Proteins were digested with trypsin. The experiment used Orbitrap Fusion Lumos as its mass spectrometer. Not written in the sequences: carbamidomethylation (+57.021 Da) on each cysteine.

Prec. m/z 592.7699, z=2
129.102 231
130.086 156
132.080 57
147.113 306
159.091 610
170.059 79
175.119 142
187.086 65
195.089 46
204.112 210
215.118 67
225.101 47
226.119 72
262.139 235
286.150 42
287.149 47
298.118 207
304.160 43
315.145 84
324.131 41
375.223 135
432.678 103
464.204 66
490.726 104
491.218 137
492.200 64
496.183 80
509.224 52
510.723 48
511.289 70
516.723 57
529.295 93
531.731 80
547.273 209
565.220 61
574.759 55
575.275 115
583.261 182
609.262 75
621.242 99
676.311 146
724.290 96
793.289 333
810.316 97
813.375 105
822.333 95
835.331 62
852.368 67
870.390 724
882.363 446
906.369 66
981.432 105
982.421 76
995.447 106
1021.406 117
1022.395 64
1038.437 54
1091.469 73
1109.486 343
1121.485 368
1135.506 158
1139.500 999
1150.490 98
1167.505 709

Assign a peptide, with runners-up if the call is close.
1. WQGHEGDIDK, confident

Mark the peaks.
147.11: y1, 262.14: y2, 375.22: y3, 547.27: y5, 676.31: y6, 813.38: y7, 870.39: y8, 315.15: b2, 509.22: b4, 810.32: b7, 1038.44: b9, 129.10: y1-H2O, 130.09: y1-NH3, 981.43: y9-NH3, 490.73: y9-H2O++, 298.12: b2-NH3, 491.22: b4-H2O, 492.20: b4-NH3, 621.24: b5-NH3, 793.29: b7-NH3, 906.37: b8-NH3, 1021.41: b9-NH3, 287.15: a2, 195.09: int. GH, 324.13: int. GHE, 159.09: imm W

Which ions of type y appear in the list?
y1, y2, y3, y5, y6, y7 and y8.

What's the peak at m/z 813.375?
m/z 813.375 is assigned as y7, that is, the last 7 residues (HEGDIDK), charge 1+.